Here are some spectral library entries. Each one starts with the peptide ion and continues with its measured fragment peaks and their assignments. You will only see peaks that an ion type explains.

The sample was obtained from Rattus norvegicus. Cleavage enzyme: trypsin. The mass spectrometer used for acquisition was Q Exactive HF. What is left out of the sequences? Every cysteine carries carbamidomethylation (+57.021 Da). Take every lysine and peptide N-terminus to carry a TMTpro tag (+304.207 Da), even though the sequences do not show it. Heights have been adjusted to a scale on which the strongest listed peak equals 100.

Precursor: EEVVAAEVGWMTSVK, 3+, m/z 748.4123
115.09 3 internal AA-CO
143.08 4 internal AA
159.09 71 imm(W)
201.09 9 internal AE
216.11 4 internal GW-CO
233.10 3 internal MT
242.15 2 internal VAA
244.11 10 internal GW
272.12 7 internal AAE
305.21 12 cleaved tag
343.18 2 internal VGW
434.26 6 b1
451.32 82 y1
548.30 3 y7-NH3(2+)
550.39 30 y2
563.30 11 b2
619.41 2 y3-H2O
637.42 33 y3
662.37 43 b3
720.46 5 y4-H2O
733.44 3 a4
738.47 56 y4
761.44 82 b4
832.47 100 b5
851.50 6 y5-H2O
869.51 25 y5
903.51 74 b6
1004.56 6 a7
1032.55 79 b7
1055.59 6 y6
1094.60 3 y7-H2O
1112.61 11 y7
1131.62 20 b8
1188.64 60 b9
1374.72 8 b10
Posterior probability: 99%

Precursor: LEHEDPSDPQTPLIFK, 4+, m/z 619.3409
110.07 5 imm(H)
120.08 7 imm(F)
157.10 1 internal PS-CO
167.08 2 internal PS-H2O
181.10 2 internal TP-H2O
183.15 12 internal PL-CO
185.09 3 internal PS
198.12 1 internal PQ-CO
199.11 1 internal TP
211.14 10 internal PL
212.10 1 internal QT-H2O
213.09 1 internal DP
226.12 8 internal PQ
230.11 1 internal QT
282.11 3 internal DPS-H2O
300.12 5 internal DPS
305.21 3 cleaved tag
309.16 7 internal PQT-H2O
312.19 2 internal TPL
324.23 2 internal PLI
327.17 4 internal PQT
415.15 2 internal DPSD
418.30 3 b1
451.32 31 y1
525.23 2 internal PSDPQ
547.34 7 b2
598.39 48 y2
656.41 1 a3
684.40 9 b3
711.47 20 y3
785.45 2 a4
813.44 10 b4
824.56 5 y4
910.46 2 b5-H2O
921.61 11 y5
928.47 48 b5
1025.53 2 b6
1084.56 1 a7
1094.54 5 b7-H2O
1112.55 5 b7
1209.57 13 b8-H2O
1227.58 100 b8
1306.62 1 b9-H2O
1324.63 6 b9
1424.70 5 a10
1434.68 3 b10-H2O
1452.69 17 b10
1525.74 1 a11
1535.73 20 b11-H2O
1553.74 6 b11
1632.78 1 b12-H2O
1650.79 1 b12
Posterior probability: 99%

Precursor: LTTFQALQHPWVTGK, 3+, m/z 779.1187
110.07 79 imm(H)
120.08 17 imm(F)
159.09 2 imm(W)
200.10 2 internal QA
235.12 8 internal HP
256.14 11 internal PW-CO
276.13 6 internal FQ
284.14 25 internal PW
305.21 8 cleaved tag
313.19 2 internal QAL
383.21 6 internal PWV
390.30 4 a1
418.30 15 b1
451.32 10 y1
508.34 27 y2
519.35 10 b2
602.38 8 b3-H2O
609.39 60 y3
708.46 40 y4
739.47 4 a4
749.45 12 b4-H2O
767.46 34 b4
867.53 4 a5
877.51 3 b5-H2O
894.54 20 y5
895.52 53 b5
938.56 4 a6
966.56 82 b6
973.58 3 y6-H2O
991.59 100 y6
1051.65 4 a7
1079.64 48 b7
1110.64 21 y7-H2O
1128.65 10 y7
1179.71 7 a8
1207.70 49 b8
1239.68 3 y8-NH3
1316.77 8 a9
1344.76 20 b9
1369.79 3 y9
1441.81 4 b10
1599.90 9 a11
1627.89 7 b11
1698.96 4 a12
1726.96 6 b12
1809.99 3 b13-H2O
1918.05 3 y14
Posterior probability: 99%